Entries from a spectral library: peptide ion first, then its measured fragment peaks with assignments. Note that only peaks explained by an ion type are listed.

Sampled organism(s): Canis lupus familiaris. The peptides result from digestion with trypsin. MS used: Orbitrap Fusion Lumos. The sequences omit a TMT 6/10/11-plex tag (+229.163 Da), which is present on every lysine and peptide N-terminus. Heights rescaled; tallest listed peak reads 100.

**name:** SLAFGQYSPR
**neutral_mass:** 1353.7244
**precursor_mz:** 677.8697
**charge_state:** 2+
          MZ         Int.   assignment
--------------------------------------
    112.0869            6 immonium R-NH3
    120.0804           15   immonium F
    136.0754           32   immonium Y
    158.0921           12       y1-NH3
    175.1185           23           y1
    186.0868            7  GQ internal
    230.1699          100      tag ion
    255.1451           62       y2-NH3
    272.1716           24           y2
    289.2072           21           a1
    317.2024           44           b1
    342.1768           14       y3-NH3
    359.2063           10           y3
    402.2914           13           a2
    430.2860           34           b2
    473.3296           12           a3
    501.3243           59           b3
    648.3932           24           b4
    650.3268            7           y5
    668.8663           17 parent-H2O²⁺
    687.4062            7       b5-H2O
    705.4158           28           b5
    707.3484           23           y6
    805.4822           16           a6
    833.4739           72           b6
    854.4152           23           y7
    925.4541           38           y8
    968.5408           10           a7
    996.5383           18           b7
   1038.5372           26           y9
   1055.5729           10           a8
   1083.5684           19           b8
//
Estimated probability: 99%

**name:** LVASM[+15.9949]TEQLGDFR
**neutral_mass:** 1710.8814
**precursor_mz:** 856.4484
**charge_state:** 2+
          MZ         Int.   assignment
--------------------------------------
    175.1187           18           y1
    230.1700           97      tag ion
    315.2592           41           a1
    322.1870          100           y2
    343.2544           39           b1
    414.3272           20           a2
    442.3224           21           b2
    513.3607           16           b3
    572.3949            8           a4
    600.3892           17           b4
    824.4515           12 parent-CH4SO²⁺
    864.4230           13           y7
    913.5206           13     b7-CH4SO
//
Estimated probability: 99%